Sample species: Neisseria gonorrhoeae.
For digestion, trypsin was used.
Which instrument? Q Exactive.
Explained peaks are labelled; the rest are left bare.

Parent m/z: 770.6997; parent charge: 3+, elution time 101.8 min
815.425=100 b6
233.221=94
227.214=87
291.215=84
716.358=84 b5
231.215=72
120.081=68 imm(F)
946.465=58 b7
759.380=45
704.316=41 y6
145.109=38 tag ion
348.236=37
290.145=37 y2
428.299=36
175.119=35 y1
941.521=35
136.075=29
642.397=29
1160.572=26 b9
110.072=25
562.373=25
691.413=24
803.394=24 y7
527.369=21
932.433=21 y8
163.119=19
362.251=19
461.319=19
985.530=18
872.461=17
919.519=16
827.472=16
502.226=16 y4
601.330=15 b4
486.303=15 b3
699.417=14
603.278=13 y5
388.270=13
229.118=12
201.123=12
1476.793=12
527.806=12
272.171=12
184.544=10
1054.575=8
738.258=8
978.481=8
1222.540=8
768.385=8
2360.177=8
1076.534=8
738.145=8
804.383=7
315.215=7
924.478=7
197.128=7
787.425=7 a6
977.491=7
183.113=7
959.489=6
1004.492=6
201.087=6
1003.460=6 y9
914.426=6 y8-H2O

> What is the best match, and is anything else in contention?
1) (itraq4)-LLDDDVMVDFAEVTTPDDR [0.99]

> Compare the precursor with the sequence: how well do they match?
We calculate m/z 770.7024, so the error is -3.6 ppm.